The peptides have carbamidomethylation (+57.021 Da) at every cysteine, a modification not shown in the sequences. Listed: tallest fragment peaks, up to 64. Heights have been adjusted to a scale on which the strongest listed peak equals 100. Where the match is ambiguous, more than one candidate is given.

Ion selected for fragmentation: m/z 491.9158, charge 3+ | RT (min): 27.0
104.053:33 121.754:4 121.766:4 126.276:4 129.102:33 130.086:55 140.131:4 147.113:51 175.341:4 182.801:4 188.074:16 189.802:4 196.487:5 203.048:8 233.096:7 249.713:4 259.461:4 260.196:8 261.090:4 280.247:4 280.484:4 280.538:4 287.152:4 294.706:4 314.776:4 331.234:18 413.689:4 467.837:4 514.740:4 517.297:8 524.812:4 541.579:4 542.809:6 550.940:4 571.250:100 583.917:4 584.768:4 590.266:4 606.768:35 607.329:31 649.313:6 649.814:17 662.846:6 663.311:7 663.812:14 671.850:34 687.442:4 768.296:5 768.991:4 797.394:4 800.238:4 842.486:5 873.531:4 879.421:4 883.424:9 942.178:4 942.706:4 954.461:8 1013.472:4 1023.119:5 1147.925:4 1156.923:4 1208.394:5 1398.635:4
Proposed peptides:
1. MEESRPGAVADALK (0.99)
Modified residues: none | Chemical formula: C61H104N18O22S | Calculated mass: 1472.7293 Da | Precursor mass error: -2.5 ppm | Matched intensity: 44% | Bond coverage: 8 of 13 | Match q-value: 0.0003 | Precursor neutral mass: 1472.726 Da | Order not shown by the fragments: S4-V9
Labelled peaks: y1-NH3+ at 130.086 | y1+ at 147.113 | y13++ at 671.850 | imm(M) at 104.053 | y1-H2O+ at 129.102 | y12++ at 607.329 | y3+ at 331.234 | y5+ at 517.297 | y2+ at 260.196 | a2+ at 233.096 | y13-H2O++ at 662.846 | y11++ at 542.809 | b10++ at 514.740 | b2+ at 261.090

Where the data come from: Derived from Glycine max. Recorded for this sample: material: seed (soy ingredient); extract: Tris-HCl urea DTT PVPP buffer, tryptic digest. Protease: trypsin. The mass spectrometer used was Q Exactive, with HCD as the fragmentation method.